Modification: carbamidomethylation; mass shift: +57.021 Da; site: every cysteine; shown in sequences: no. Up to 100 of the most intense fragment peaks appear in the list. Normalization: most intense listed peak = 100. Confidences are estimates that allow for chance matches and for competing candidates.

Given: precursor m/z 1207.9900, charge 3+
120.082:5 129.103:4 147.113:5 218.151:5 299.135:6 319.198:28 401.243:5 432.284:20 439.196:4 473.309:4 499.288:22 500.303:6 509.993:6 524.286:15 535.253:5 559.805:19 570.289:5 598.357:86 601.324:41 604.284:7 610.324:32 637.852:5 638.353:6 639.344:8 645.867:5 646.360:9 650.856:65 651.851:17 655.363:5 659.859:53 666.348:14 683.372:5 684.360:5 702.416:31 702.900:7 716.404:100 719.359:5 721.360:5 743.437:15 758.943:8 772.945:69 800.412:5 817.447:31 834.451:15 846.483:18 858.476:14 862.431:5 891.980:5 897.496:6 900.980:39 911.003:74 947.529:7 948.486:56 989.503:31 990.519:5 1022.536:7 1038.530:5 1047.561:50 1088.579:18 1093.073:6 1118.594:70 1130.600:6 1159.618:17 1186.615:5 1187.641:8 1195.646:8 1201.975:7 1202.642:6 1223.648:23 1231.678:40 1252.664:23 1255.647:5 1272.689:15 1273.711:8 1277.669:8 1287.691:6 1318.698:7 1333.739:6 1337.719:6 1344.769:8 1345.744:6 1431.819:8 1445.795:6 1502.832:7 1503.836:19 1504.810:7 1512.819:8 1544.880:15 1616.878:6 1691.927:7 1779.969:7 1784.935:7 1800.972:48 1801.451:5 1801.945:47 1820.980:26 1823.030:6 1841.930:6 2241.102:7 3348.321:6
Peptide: (+42.01)-GITSVVPSHQATVLLFEPSNGTLLAVMDGNVITAK [high, 90%]
Calculated monoisotopic mass: 3620.9124 Da
Cleavages seen: 16 of 34
Protein match: Ketimine reductase mu-crystallin (CRYM, Q14894)
Location: 84-118
Explained peaks:
* 147.113 = y1
* 218.151 = y2
* 319.198 = y3
* 432.284 = y4
* 702.416 = y7
* 817.447 = y8
* 948.486 = y9
* 1047.561 = y10
* 524.286 = y10^2+
* 1118.594 = y11
* 559.805 = y11^2+
* 1231.678 = y12
* 1344.769 = y13
* 1445.795 = y14
* 1502.832 = y15
* 1616.878 = y16
* 1800.972 = y18
* 900.980 = y18^2+
* 1287.691 = y25^2+
* 1252.664 = b24^2+
* 1337.719 = b26^2+
* 129.103 = y1-H2O
* 800.412 = y8-NH3
* 891.980 = y18-H2O^2+
* 651.851 = b13-NH3^2+
* 1130.600 = b22-H2O^2+
* 1187.641 = b23-NH3^2+
* 1201.975 = precursor-H2O^3+
* 299.135 = int. PSN
* 401.243 = int. ITSV
* 570.289 = int. PSNGTL
* 120.082 = imm(F)

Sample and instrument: The sample derives from Homo sapiens. The protease used was trypsin. The fragments were produced by HCD.